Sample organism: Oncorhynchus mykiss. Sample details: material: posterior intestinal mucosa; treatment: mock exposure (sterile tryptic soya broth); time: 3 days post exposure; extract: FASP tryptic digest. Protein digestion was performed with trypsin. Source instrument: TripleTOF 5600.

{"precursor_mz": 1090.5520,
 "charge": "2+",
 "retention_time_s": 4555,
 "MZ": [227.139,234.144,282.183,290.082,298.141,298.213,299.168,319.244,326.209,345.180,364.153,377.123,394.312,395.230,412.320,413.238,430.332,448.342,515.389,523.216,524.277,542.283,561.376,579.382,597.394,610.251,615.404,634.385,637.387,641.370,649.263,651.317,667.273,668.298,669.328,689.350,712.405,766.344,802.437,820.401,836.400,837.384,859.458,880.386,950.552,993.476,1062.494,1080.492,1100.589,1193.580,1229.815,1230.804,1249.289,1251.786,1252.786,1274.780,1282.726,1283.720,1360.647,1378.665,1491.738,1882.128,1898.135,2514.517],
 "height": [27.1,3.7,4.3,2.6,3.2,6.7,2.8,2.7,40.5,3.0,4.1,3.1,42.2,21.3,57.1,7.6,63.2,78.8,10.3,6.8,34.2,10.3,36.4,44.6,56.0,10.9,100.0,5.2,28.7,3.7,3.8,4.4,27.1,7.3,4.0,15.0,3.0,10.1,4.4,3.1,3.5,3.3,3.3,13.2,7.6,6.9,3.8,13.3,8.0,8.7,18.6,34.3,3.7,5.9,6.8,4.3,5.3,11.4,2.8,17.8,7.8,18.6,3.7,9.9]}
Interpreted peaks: 227.139 b2; 234.144 y2; 298.213 a3; 326.209 b3; 345.180 y3-H2O; 364.153 internal SEF; 395.230 b4-H2O; 413.238 b4; 523.216 y4; 524.277 b5-H2O; 542.283 b5; 610.251 y5; 649.263 y6-H2O; 667.273 y6; 689.350 b6; 766.344 y7; 802.437 b7; 859.458 b8; 880.386 y8; 993.476 y9; 1062.494 y10-H2O; 1080.492 y10; 1100.589 b10; 1193.580 y11; 1282.726 b12-H2O; 1360.647 y13-H2O; 1378.665 y13; 1491.738 y14
Proposed peptide: [Acetyl]-ALVSEFLGQLSLNVGSC[Carbamidomethyl]ESK
Reliability: very strong, 99%
Modifications: acetylation on the N-terminus and carbamidomethylation on C17; Molecular formula: C94H154N24O33S; Mass error: +2.9 ppm; Explained intensity: 32%; Observed mass: 2179.089 Da